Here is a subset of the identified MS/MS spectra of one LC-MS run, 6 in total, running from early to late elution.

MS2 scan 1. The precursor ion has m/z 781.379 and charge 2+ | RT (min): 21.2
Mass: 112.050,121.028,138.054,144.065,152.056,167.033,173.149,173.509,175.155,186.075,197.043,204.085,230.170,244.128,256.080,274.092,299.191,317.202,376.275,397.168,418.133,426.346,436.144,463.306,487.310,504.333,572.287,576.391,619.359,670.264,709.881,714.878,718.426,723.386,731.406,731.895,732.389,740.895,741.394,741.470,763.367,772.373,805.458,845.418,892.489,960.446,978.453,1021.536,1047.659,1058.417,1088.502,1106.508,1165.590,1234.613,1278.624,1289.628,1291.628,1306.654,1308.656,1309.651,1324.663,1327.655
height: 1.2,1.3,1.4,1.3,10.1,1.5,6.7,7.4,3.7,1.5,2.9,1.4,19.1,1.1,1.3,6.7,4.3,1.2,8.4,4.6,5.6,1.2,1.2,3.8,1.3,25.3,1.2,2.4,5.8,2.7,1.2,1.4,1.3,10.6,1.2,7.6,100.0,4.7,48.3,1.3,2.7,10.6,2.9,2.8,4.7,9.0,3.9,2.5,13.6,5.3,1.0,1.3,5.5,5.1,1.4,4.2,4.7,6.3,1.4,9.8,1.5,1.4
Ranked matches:
1) (+229.16)-S(+79.97)GSESSVDQK(+229.16) - near certain
Intensity explained: 51% | Protein match: Serine/arginine repetitive matrix protein 2 (SRRM2, Q9UQ35) | Protein positions: 1517-1526 | Organism: Homo sapiens | Observed mass: 1560.743 Da
What each peak is: [(230.170, "tag ion"), (376.275, "y1"), (397.168, "b1"), (487.310, "y2-17"), (504.333, "y2"), (572.287, "b4-98"), (619.359, "y3"), (670.264, "b4"), (718.426, "y4"), (732.389, "precursor-98^2"), (772.373, "precursor-18^2"), (805.458, "y5"), (845.418, "b7-98"), (892.489, "y6"), (960.446, "b8-98"), (1021.536, "y7"), (1058.417, "b8"), (1088.502, "b9-98"), (1165.590, "y9")]

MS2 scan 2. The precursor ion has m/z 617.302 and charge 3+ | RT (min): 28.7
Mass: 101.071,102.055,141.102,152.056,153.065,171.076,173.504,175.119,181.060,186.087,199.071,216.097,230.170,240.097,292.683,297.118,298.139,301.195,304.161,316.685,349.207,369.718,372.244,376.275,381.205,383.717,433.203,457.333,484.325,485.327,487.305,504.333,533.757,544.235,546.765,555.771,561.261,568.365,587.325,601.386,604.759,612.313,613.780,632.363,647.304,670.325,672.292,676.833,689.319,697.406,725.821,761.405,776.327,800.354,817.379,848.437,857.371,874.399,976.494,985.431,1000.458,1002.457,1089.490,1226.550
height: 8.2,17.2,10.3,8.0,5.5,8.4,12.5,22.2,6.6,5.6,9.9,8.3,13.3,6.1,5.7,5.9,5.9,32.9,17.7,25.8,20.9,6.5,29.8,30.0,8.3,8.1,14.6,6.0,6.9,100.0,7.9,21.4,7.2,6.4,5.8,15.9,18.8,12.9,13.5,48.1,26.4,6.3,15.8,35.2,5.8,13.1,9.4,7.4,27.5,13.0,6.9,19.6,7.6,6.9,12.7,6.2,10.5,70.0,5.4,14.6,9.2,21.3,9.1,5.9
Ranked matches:
1) (+229.16)-AALM(+15.99)ESQGQQQEER - near certain
Intensity explained: 55% | Protein match: Nuclear mitotic apparatus protein 1 (NUMA1, Q14980) | Protein positions: 986-999 | Organism: Homo sapiens | Observed mass: 1848.884 Da
What each peak is: [(101.071, "Q immonium"), (102.055, "E immonium"), (175.119, "y1"), (186.087, "internal-QG"), (216.097, "internal-SQ"), (230.170, "tag ion"), (304.161, "y2"), (372.244, "b2"), (433.203, "y3"), (457.333, "a3"), (485.327, "b3"), (544.235, "y4-17"), (561.261, "y4"), (568.365, "b4-64"), (632.363, "b4"), (672.292, "y5-17"), (689.319, "y5"), (697.406, "b5-64"), (761.405, "b5"), (800.354, "y6-17"), (817.379, "y6"), (848.437, "b6"), (857.371, "y7-17"), (874.399, "y7"), (976.494, "b7"), (985.431, "y8-17"), (1002.457, "y8"), (1089.490, "y9")]

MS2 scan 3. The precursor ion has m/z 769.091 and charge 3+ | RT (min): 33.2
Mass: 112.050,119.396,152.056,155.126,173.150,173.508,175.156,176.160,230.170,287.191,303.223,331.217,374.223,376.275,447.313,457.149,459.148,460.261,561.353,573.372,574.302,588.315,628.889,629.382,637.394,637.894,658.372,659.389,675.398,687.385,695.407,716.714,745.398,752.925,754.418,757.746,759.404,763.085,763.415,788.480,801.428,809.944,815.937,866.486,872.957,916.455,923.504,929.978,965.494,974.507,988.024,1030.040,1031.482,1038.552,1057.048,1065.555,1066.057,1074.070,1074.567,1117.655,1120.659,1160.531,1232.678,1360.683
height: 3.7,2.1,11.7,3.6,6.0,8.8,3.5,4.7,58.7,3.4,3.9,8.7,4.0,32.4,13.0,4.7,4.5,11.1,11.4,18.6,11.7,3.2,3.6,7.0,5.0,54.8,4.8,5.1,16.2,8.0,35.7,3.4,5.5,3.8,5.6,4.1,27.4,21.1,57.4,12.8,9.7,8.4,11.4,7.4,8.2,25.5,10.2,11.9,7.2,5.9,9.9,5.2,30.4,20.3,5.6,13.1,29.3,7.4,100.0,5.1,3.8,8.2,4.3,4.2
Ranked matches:
1) (+229.16)-TENLNDDEK(+229.16)LNNAK(+229.16) - near certain
Intensity explained: 63% | Protein match: Plastin-2 (LCP1, P13796) | Protein positions: 571-584 | Organism: Homo sapiens | Observed mass: 2304.251 Da
What each peak is: [(230.170, "tag ion"), (303.223, "a1"), (331.217, "b1"), (376.275, "y1"), (447.313, "y2"), (460.261, "b2"), (561.353, "y3"), (573.372, "y6^2"), (574.302, "b3"), (628.889, "y7-18^2"), (629.382, "y7-17^2"), (637.894, "y7^2"), (658.372, "y4-17"), (659.389, "a4"), (675.398, "y4"), (687.385, "b4"), (695.407, "y8^2"), (752.925, "y9^2"), (763.085, "precursor-18^3"), (763.415, "precursor-17^3"), (788.480, "y5"), (801.428, "b5"), (809.944, "y10^2"), (815.937, "b10^2"), (866.486, "y11^2"), (872.957, "b11^2"), (916.455, "b6"), (923.504, "y12^2"), (929.978, "b12^2"), (965.494, "b13^2"), (988.024, "y13^2"), (1031.482, "b7"), (1160.531, "b8")]

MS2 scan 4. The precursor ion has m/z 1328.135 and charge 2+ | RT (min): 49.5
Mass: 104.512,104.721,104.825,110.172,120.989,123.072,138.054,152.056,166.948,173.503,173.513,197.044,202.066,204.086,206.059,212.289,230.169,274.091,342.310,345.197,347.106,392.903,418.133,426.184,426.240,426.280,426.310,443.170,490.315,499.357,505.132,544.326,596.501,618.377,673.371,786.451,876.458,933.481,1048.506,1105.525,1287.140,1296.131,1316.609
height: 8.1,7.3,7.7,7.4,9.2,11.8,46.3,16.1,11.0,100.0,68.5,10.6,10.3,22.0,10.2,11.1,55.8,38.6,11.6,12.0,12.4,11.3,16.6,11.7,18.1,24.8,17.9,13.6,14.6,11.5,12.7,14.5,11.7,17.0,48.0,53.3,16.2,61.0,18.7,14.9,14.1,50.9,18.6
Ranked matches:
1) (+229.16)-DNLTLWTSDM(+15.99)QGDGEEQNK(+229.16) - near certain
Intensity explained: 38% | Protein match: 14-3-3 protein epsilon (YWHAE, P62258) | Protein positions: 226-244 | Organism: Homo sapiens | Observed mass: 2654.255 Da
What each peak is: [(230.169, "tag ion"), (345.197, "b1"), (490.315, "y2"), (544.326, "a3"), (618.377, "y3"), (673.371, "b4"), (786.451, "b5"), (876.458, "y5"), (933.481, "y6"), (1048.506, "y7"), (1105.525, "y8"), (1296.131, "precursor-64^2")]

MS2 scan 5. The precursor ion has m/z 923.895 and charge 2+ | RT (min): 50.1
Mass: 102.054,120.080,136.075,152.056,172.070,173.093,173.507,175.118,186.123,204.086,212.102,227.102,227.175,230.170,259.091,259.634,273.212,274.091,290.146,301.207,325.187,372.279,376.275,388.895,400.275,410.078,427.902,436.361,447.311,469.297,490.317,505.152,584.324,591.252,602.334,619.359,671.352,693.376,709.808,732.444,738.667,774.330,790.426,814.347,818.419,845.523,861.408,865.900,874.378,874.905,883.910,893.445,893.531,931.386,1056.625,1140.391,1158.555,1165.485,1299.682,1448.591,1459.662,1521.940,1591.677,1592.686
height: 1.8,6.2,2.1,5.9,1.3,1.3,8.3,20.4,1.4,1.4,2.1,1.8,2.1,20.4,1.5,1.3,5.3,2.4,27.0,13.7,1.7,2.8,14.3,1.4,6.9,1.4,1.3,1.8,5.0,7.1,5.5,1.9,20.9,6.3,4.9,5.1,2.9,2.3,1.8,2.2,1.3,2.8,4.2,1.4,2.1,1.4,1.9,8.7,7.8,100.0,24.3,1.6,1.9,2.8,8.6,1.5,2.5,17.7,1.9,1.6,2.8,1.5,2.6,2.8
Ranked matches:
1) (+229.16)-AVS(+79.97)DSFGPGEWDDR - very likely
2) (+229.16)-AVSDS(+79.97)FGPGEWDDR - long shot
Intensity explained: 65% | Protein match: Protein lifeguard 3 (TMBIM1, Q969X1) | Protein positions: 79-92 | Organism: Homo sapiens | Observed mass: 1845.775 Da
What each peak is, taking the likeliest candidate: [(102.054, "E immonium"), (120.080, "F immonium"), (175.118, "y1"), (212.102, "internal-GPG"), (230.170, "tag ion"), (273.212, "a1"), (290.146, "y2"), (301.207, "b1"), (372.279, "a2"), (400.275, "b2"), (469.297, "b3-98"), (584.324, "b4-98"), (591.252, "y4"), (671.352, "b5-98"), (818.419, "b6-98"), (874.378, "y7"), (874.905, "precursor-98^2"), (931.386, "y8"), (1158.555, "b10-98"), (1165.485, "y10"), (1448.591, "y13-98"), (1459.662, "b12-98")]

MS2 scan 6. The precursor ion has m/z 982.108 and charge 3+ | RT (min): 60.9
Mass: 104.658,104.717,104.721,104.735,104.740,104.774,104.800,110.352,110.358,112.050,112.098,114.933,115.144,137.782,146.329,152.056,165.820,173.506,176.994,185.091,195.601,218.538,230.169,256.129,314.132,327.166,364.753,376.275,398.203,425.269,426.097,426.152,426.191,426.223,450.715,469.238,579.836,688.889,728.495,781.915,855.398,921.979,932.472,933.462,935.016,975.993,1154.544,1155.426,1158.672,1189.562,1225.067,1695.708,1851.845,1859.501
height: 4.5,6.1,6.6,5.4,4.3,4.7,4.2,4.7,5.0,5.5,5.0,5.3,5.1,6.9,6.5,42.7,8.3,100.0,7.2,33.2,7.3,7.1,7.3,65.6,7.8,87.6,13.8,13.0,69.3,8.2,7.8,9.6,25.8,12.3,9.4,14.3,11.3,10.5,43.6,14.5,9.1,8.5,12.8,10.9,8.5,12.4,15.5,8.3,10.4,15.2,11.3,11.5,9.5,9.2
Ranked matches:
1) (+42.01)-AAAAAAAGDS(+79.97)DSWDADAFSVEDPVRK(+229.16) - very likely
Intensity explained: 51% | Protein match: Eukaryotic translation initiation factor 3 subunit J (EIF3J, O75822) | Protein positions: 2-27 | Organism: Homo sapiens | Observed mass: 2943.302 Da
What each peak is: [(185.091, "b2"), (230.169, "tag ion"), (256.129, "b3"), (327.166, "b4"), (364.753, "y4^2"), (376.275, "y1"), (398.203, "b5"), (469.238, "b6"), (579.836, "y8^2"), (688.889, "y10^2"), (728.495, "y4"), (781.915, "y12^2"), (932.472, "y14^2"), (975.993, "y15^2"), (1158.672, "y8"), (1189.562, "y20-98^2"), (1225.067, "y21-98^2")]

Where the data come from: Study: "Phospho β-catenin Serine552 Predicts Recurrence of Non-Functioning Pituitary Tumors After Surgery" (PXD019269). Species: Homo sapiens. Conditions of this sample: material: pituitary tumour tissue; clinical group: non-functioning pituitary tumour; extract: TiO2 phosphopeptide enrichment; tmt channels: non-invasive/non-recurrent (126), invasive (127, 129), recurrent (130); fraction: bRPLC fraction 3. Proteins were subjected to digestion with trypsin. Instrument = LTQ Orbitrap; fragmentation = HCD.